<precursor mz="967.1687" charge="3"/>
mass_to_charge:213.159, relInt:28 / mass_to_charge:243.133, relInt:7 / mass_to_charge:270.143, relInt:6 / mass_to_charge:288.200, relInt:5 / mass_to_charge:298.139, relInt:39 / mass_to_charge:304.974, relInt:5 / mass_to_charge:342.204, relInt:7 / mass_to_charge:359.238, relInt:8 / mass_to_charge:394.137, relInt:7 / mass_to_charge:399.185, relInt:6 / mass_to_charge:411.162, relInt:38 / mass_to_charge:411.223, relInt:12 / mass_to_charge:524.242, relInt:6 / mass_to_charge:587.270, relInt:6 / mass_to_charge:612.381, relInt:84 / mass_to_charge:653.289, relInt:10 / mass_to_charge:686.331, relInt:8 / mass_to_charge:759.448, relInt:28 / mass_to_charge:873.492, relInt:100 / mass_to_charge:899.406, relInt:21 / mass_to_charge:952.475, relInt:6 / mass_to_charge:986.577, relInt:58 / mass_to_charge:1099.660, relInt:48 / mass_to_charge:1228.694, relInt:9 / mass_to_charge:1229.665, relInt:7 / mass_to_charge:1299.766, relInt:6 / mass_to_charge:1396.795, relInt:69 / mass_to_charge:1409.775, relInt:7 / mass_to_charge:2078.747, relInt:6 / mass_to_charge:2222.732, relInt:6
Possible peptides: {"VLETQDLNGDGLM(ox)TPAELINFPGVALR": "firm, 99%"}
Calculated monoisotopic mass: 2898.4797 Da
Precursor error: +1.6 ppm
Intensity explained: 81%
Backbone bonds with an ion: 12 of 26
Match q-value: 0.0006
From protein: Cell growth regulator with EF hand domain protein 1 (CGREF1, Q99674)
Residues: 122-148
Protein's organism: Homo sapiens
Measured neutral mass: 2898.484 Da
Peak identities: 873.492 y8, 612.381 y6, 1396.795 y13, 986.577 y9, 1099.660 y10, 298.139 int PAE, 759.448 y7, 213.159 b2, 411.223 int PAEL, 1228.694 y11, 359.238 y3, 686.331 b6, 342.204 b3, 243.133 int LE, 270.143 int TPA, 399.185 int TPAE, 952.475 b9-18, 288.200 y2

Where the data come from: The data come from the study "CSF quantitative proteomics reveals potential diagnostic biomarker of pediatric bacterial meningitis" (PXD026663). The biological source of the sample is Homo sapiens. The sample: material: cerebrospinal fluid. Protein digestion was performed with trypsin. Instrument of acquisition: Q Exactive. The peak lists were processed by MaxQuant, which moves fragments of known charge to their 1+ m/z.